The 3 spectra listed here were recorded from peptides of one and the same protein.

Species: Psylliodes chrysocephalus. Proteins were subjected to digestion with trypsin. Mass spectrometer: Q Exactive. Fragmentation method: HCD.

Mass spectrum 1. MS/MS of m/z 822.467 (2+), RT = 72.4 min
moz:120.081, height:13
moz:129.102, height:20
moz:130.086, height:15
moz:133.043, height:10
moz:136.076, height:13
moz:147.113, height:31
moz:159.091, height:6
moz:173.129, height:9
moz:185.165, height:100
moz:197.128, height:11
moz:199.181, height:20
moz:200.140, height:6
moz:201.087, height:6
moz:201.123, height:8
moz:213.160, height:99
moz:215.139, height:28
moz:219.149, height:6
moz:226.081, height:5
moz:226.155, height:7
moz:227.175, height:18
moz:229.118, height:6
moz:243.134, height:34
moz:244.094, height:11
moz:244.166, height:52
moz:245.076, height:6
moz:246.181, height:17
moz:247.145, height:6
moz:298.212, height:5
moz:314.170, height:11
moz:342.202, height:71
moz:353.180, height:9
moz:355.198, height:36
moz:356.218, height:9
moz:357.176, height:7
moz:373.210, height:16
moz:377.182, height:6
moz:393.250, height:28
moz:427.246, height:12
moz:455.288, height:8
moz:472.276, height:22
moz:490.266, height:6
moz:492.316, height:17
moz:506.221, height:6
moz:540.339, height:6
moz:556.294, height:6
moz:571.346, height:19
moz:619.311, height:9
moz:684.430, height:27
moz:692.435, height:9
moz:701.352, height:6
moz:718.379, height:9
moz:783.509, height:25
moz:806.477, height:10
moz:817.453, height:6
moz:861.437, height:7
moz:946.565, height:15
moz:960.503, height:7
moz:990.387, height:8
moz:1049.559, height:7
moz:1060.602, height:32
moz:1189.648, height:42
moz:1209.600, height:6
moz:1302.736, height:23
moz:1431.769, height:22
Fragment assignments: 147.113: y_1, 244.166: y_2, 373.210: y_3, 472.276: y_4, 571.346: y_5, 684.430: y_6, 946.565: y_8, 1060.602: y_9, 1189.648: y_10, 1302.736: y_11, 1431.769: y_12, 213.160: b_2, 342.202: b_3, 455.288: b_4, 861.437: b_7, 960.503: b_8, 129.102: y_1-H2O, 130.086: y_1-NH3, 226.155: y_2-H2O, 355.198: y_3-H2O, 185.165: a_2, 201.123: internal-VE-CO, 215.139: internal-LE-CO, 226.081: internal-EN-H2O, 229.118: internal-VE, 243.134: internal-LE, 244.094: internal-EN, 356.218: internal-LEI, 357.176: internal-IEN, 377.182: internal-NYV, 490.266: internal-NYVL, 136.076: imm. Y
Likeliest peptide: VLEIENYVLVVEPK
Reliability: 99%

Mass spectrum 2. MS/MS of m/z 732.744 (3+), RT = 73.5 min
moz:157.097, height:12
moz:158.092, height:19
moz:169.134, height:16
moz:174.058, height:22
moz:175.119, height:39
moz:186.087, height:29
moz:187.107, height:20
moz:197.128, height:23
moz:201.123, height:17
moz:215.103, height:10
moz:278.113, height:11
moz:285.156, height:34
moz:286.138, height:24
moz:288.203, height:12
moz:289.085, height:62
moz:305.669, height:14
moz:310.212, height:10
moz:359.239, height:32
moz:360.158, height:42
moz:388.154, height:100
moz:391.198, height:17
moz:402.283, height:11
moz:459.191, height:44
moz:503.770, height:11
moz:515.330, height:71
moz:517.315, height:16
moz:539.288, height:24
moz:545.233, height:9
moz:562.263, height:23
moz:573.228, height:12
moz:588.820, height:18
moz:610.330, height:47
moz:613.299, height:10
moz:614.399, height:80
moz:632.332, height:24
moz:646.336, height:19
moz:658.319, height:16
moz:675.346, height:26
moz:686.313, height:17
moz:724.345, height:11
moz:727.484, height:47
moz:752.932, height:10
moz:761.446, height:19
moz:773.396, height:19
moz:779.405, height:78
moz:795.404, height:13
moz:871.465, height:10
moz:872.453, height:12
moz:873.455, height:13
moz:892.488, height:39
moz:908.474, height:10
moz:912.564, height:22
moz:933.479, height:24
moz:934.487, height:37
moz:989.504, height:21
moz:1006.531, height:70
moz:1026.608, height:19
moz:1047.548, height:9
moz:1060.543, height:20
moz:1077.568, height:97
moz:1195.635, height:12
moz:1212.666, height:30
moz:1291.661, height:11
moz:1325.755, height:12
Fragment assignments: 175.119: y_1, 288.203: y_2, 359.239: y_3, 515.330: y_5, 614.399: y_6, 727.484: y_7, 912.564: y_9, 1026.608: y_10, 1212.666: y_12, 1325.755: y_13, 761.446: y_15++, 186.087: b_2, 285.156: b_3, 562.263: b_5, 675.346: b_6, 871.465: b_8, 1195.635: y_12-NH3, 752.932: y_15-NH3++, 545.233: b_5-NH3, 658.319: b_6-NH3, 158.092: a_2, 310.212: internal-LPV, 391.198: internal-NYL
Likeliest peptide: NAVNYLPVIGENGQIVGVAIR
Reliability: 99%

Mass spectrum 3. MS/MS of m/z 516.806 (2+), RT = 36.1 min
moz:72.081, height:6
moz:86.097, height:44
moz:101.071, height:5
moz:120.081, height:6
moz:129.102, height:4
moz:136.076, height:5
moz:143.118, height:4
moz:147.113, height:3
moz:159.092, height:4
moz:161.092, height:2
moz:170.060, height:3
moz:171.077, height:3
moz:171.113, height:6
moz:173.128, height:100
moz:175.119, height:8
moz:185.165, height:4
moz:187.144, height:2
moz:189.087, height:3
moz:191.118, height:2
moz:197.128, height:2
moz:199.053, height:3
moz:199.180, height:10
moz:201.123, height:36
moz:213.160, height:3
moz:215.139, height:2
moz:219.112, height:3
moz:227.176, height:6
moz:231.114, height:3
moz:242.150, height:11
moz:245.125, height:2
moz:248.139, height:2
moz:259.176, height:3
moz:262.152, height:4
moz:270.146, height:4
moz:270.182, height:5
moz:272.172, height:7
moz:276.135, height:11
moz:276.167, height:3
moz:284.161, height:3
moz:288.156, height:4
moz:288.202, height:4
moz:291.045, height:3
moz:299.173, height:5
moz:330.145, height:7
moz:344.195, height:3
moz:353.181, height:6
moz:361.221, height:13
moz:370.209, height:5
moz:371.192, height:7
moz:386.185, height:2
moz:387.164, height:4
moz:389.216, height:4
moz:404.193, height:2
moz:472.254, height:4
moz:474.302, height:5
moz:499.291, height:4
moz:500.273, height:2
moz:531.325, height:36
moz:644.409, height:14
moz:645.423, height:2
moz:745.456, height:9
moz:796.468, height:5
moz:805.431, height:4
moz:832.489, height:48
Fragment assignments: 175.119: y_1, 262.152: y_2, 361.221: y_3, 474.302: y_4, 531.325: y_5, 644.409: y_6, 745.456: y_7, 832.489: y_8, 201.123: b_2, 288.156: b_3, 245.125: y_2-NH3, 344.195: y_3-NH3, 270.146: b_3-H2O, 371.192: b_4-H2O, 173.128: a_2, 143.118: internal-LG-CO, 161.092: internal-ST-CO, 171.077: internal-ST-H2O, 171.113: internal-LG, 185.165: internal-LV-CO, 187.144: internal-TL-CO, 189.087: internal-ST, 197.128: internal-TL-H2O, 213.160: internal-LV, 215.139: internal-TL, 270.182: internal-GLV, 72.081: imm. V, 86.097: imm. L/I
Likeliest peptide: SISTLGLVSR
Reliability: 99%

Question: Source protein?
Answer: cystathionine beta-synthase (PSYICH_LOCUS7836, A0A9P0CUV8).

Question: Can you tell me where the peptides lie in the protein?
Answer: NAVNYLPVIGENGQIVGVAIR (415-435), SISTLGLVSR (467-476), VLEIENYVLVVEPK (477-490).

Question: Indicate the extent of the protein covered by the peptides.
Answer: 9% (45 of 515 residues).